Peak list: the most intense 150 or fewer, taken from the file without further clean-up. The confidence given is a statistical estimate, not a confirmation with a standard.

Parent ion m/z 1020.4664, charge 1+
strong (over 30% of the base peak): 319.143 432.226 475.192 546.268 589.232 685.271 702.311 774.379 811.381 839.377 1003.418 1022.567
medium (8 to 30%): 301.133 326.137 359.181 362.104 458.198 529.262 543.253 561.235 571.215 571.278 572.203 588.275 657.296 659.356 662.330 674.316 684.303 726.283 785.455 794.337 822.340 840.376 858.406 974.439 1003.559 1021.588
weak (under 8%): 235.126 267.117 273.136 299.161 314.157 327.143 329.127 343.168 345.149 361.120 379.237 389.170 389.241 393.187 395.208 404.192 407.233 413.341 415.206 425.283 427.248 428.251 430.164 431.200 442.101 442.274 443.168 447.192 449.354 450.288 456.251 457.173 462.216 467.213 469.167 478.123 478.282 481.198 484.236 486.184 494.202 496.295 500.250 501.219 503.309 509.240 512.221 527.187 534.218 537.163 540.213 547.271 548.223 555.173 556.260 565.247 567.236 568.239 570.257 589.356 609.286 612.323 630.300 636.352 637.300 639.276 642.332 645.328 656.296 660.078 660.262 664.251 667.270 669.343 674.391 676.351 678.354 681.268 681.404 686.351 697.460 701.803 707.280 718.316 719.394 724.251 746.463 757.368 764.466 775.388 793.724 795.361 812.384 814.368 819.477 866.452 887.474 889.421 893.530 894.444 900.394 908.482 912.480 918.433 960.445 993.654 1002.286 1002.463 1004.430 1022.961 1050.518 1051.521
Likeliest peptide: MDDLNLHY, 99%
PTMs: none | Error: +20.5 ppm | Protein: SPRY domain-containing protein 3 (SPRYD3, Q8NCJ5) | Protein positions: 15-22 | Protein's organism: Homo sapiens | Precursor neutral mass: 1019.459 Da | Residues whose order the peaks leave open: none
What each peak is: 301.133 is y2-H2O | 319.143 is y2 | 343.168 is internal DLN | 362.104 is b3 | 432.226 is y3 | 447.192 is a4 | 456.251 is internal DLNL | 457.173 is b4-H2O | 458.198 is internal DDLN | 475.192 is b4 | 478.282 is internal LNLH | 546.268 is y4 | 547.271 is y4 iso1 | 561.235 is a5 | 571.215 is b5-H2O | 572.203 is b5-NH3 | 589.232 is b5 | 642.332 is y5-NH3 | 659.356 is y5 | 674.316 is a6 | 684.303 is b6-H2O | 702.311 is b6 | 757.368 is y6-NH3 | 774.379 is y6 | 775.388 is y6 iso1 | 811.381 is a7 | 812.384 is a7 iso1 | 822.340 is b7-NH3 | 839.377 is b7 | 840.376 is b7 iso1 | 889.421 is y7 | 1003.418 is parent-NH3 | 1004.430 is parent-NH3 iso1

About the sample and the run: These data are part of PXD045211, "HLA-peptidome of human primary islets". Source species: Homo sapiens. Sample conditions: material: pancreatic islets; clinical group: non-diabetic donor; treatment: none (untreated); extract: HLA class I-bound peptides (W6/32 immunoprecipitation). The samples were not digested with a protease. Spectra from timsTOF SCP.